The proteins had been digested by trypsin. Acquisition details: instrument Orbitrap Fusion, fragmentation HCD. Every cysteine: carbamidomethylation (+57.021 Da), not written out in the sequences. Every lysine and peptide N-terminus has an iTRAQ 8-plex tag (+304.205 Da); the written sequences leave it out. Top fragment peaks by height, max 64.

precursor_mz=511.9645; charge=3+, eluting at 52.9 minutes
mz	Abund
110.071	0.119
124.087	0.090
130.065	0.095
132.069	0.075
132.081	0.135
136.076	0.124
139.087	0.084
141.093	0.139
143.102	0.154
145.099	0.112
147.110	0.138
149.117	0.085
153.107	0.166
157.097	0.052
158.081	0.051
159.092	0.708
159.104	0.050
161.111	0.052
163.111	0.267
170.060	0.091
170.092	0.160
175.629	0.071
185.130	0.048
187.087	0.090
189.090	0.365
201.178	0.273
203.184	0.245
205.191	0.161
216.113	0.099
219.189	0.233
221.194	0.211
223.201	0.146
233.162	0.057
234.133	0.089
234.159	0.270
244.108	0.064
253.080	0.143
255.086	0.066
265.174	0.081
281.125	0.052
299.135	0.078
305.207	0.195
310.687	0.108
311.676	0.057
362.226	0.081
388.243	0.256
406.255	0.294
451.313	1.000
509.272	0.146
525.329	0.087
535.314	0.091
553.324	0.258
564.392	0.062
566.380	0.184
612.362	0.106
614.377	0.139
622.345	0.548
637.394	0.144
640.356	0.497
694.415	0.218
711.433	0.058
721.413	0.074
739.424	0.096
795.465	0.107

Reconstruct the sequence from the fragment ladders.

Neutral precursor mass: 1532.872 Da, from m/z 511.9645 at charge 3+.

Stepping through the y ions from the C-terminus, beginning from water plus a proton (19.018):
y1 451.313: +432.295 = K(+304.21)
y2 637.394: +186.081 = W
y3 694.415: +57.021 = G
y4 795.465: +101.050 = T
Spacing between the final y ion and MH+: 738.41 = an unresolved gap

The b-ion series, read from the N-terminus, with a start of 1.007 (one proton):
b1 406.255: +405.248 = T with the terminal +304.21
b2 553.324: +147.069 = F
b3 640.356: +87.032 = S
b4 739.424: +99.068 = V

Spectrum assigned to TFSVTGWK (calc. 1532.881 Da).

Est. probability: 0.99
Peaks accounted for: 451.313 y1; 159.092 imm W; 622.345 b3-H2O; 640.356 b3; 406.255 b1; 553.324 b2; 694.415 y3; 637.394 y2; 310.687 y2-NH3++; 795.465 y4; 612.362 a3; 216.113 internal-GW-CO; 739.424 b4; 535.314 b2-H2O; 525.329 a2; 721.413 b4-H2O; 244.108 internal-GW; 711.433 a4